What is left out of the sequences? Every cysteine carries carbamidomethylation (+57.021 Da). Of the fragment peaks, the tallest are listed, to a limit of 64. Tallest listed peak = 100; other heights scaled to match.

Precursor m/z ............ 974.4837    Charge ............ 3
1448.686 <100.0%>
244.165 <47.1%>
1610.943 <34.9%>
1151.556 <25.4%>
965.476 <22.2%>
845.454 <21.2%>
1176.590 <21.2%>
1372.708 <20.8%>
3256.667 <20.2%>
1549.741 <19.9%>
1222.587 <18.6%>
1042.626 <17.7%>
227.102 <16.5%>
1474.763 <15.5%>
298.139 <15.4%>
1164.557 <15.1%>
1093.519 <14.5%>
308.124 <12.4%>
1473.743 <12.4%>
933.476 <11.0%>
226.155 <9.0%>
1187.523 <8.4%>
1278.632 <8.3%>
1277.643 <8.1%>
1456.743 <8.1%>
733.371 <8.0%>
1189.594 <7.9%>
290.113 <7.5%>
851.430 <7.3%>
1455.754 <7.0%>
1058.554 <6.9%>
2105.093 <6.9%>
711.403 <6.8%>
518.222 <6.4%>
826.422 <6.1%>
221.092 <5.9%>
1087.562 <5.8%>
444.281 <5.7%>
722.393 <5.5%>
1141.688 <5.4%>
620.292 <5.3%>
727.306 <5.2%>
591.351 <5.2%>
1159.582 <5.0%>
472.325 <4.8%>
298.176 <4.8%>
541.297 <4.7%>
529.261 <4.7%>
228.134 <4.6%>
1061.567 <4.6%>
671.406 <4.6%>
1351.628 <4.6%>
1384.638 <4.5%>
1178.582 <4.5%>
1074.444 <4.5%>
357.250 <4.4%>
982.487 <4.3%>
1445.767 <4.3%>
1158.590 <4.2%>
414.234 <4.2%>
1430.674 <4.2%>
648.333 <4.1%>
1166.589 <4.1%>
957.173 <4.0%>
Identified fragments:
y2	244.165
y3	357.250
y4	444.281
y5	591.351
y6	722.393
y7	851.430
y8	965.476
y9	1151.556
y10	1222.587
y11	1351.628
y12	1448.686
y13	1549.741
b2	221.092
b3	308.124
b6	648.333
b9	933.476
b10	1061.567
b11	1176.590
b13	1372.708
b14	1473.743
y2-H2O	226.155
y12-H2O	1430.674
b3-H2O	290.113
b5-NH3	518.222
b11-H2O	1158.590
b14-H2O	1455.754
b14-NH3	1456.743
a14	1445.767
internal PE	227.102
internal LN	228.134
internal PEA	298.139
internal PVT	298.176
internal DGLK	414.234
internal PEAWNE	727.306
Candidate sequences:
1) YGSLNLDGLKDPVTPEAWNEMFSIPK, high
Modified residues: none | Monoisotopic mass: 2920.4317 Da | Mass error: -0.8 ppm | Share of listed intensity explained: 63% | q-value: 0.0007 | Protein match: phosphoenolpyruvate carboxykinase (GTP) (NEMVEDRAFT_v1g166166, A7S416) | Protein's organism: Nematostella vectensis | Observed mass: 2920.429 Da

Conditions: The sample comes from Nematostella vectensis. The study compares proteomes, especially toxin abundances, across life stages of the sea anemone Nematostella vectensis. Unfertilized eggs (4 replicates) were re-run separately from other stages to avoid carry-over of abundant adult toxins, and one adult female sample was re-run for comparability with the earlier dataset. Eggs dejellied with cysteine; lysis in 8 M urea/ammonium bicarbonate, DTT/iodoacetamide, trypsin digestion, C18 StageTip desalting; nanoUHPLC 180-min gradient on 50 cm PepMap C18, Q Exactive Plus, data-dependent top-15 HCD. Protein cleavage by trypsin. Where isotope peaks gave a fragment's charge, it was converted to its singly charged m/z.